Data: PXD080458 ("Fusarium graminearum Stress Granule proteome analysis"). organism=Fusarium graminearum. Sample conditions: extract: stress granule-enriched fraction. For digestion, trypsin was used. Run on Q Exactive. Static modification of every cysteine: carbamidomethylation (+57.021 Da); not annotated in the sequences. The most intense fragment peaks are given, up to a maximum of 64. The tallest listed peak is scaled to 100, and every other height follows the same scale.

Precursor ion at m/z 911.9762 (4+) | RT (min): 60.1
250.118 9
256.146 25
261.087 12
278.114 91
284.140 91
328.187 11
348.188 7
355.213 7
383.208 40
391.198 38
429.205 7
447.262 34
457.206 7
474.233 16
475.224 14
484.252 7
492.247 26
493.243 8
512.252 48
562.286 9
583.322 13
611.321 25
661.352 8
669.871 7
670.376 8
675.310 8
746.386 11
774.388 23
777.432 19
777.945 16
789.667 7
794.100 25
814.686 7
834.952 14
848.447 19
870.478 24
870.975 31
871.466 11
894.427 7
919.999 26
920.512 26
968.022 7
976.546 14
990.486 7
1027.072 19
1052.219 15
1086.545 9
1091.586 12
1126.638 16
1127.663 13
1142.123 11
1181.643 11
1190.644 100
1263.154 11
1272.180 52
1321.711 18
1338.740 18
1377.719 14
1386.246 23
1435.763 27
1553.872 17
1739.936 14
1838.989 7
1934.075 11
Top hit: YNLTPWVEVYPTETLVADSKPDRPLVVDVGGSK
Confidence: 0.99
Modified residues: none | Formula: C166H258N40O52 | Mass error: -0.5 ppm | Intensity explained: 83% | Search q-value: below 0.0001 | Residues the ladder does not order: Y1-N2, P5-W6, S19-K20, P21-V26, G30-K33
Peak annotations:
250.118 9 a2
256.146 25 internal PW-28
261.087 12 b2-17
278.114 91 b2
284.140 91 internal PW
328.187 11 internal VEV
348.188 7 y4
355.213 7 unknown
383.208 40 internal PWV
391.198 38 b3
429.205 7 unknown
447.262 34 y5
457.206 7 unknown
474.233 16 b4-18
475.224 14 b4-17
484.252 7 unknown
492.247 26 b4
493.243 8 unknown
512.252 48 internal PWVE
562.286 9 y6
583.322 13 unknown
611.321 25 internal PWVEV
661.352 8 y7
669.871 7 y13^2
670.376 8 y13^2 13C
675.310 8 unknown
746.386 11 unknown
774.388 23 internal PWVEVY
777.432 19 y15^2
777.945 16 unknown
789.667 7 unknown
794.100 25 y23^3
814.686 7 unknown
834.952 14 y16^2
848.447 19 y24^3
870.478 24 y17^2
870.975 31 y17^2 13C
871.466 11 unknown
894.427 7 unknown
919.999 26 y18^2
920.512 26 unknown
968.022 7 y19-17^2
976.546 14 y19^2
990.486 7 unknown
1027.072 19 y20^2
1052.219 15 unknown
1086.545 9 unknown
1091.586 12 y21^2
1126.638 16 unknown
1127.663 13 unknown
1142.123 11 y22^2
1181.643 11 y23-18^2
1190.644 100 y23^2
1263.154 11 y24-18^2
1272.180 52 y24^2
1321.711 18 y25^2
1338.740 18 y13
1377.719 14 unknown
1386.246 23 y26^2
1435.763 27 y27^2
1553.872 17 y15
1739.936 14 y17
1838.989 7 y18
1934.075 11 y19-18